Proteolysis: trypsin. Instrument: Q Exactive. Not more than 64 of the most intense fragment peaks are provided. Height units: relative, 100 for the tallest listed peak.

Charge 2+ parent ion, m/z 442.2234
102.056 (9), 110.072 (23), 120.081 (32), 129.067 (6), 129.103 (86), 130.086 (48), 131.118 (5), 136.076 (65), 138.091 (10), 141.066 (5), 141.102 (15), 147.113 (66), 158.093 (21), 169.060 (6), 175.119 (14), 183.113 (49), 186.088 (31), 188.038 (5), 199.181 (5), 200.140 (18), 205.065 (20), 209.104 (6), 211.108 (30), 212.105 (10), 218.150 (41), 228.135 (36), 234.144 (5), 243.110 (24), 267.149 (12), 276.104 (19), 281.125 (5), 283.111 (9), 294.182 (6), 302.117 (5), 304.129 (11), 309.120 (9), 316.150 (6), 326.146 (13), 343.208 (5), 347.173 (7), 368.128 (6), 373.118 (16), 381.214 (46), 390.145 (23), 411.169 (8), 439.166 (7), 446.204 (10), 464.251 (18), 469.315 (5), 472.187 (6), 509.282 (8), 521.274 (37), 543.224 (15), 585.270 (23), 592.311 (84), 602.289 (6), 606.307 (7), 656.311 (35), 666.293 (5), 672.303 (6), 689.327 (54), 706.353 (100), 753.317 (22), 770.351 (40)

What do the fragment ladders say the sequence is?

Precursor record: m/z 442.2234 | charge 2+ | neutral mass 882.432 Da.

y series, C-terminal residue first, counted from water plus a proton (19.018):
y1 147.113: +128.095 = K
y2 218.150: +71.037 = A
y3 381.214: +163.064 = Y
y5 585.270: +204.056 = tentatively G + M(+15.99), order unknown
y6 656.311: +71.041 = A
y7 770.351: +114.040 = N
Final y -> MH+: 113.09 = L/I

Reading the b ions from the N-terminus, with a proton (1.007) as the start:
b2 228.135: +227.128 = tentatively A + R, or L/I + N, or Q + V, order unknown
b? 666.293: +438.158 = residues left unassigned
Remaining mass between the last b ion and MH+ - H2O: 199.14 = tentatively A + K, order unknown

Reading, N- to C-terminus: LNA(204.056 Da)YAK (unresolved stretches are given as masses). Each L may be isoleucine.

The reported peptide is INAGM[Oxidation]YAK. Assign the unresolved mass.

GM[Oxidation] accounts for the 204.056 gap (calc. 204.057).
The whole peptide comes to 882.427 Da, against 882.432 measured.

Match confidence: high, 99%
Labelled peaks: y7-CH4SO at 706.353 | y1-H2O at 129.103 | y6-CH4SO at 592.311 | y1 at 147.113 | imm(Y) at 136.076 | y1-NH3 at 130.086 | y3 at 381.214 | y2 at 218.150 | y7 at 770.351 | y5-CH4SO at 521.274 | b2 at 228.135 | y6 at 656.311 | b2-NH3 at 211.108 | internal NAG at 243.110 | internal NAGM[Oxidation] at 390.145 | y5 at 585.270 | internal AGM[Oxidation] at 276.104 | a2 at 200.140 | y4-CH4SO at 464.251 | internal AGM[Oxidation]Y at 439.166 | internal GM[Oxidation]Y at 368.128 | b6 at 666.293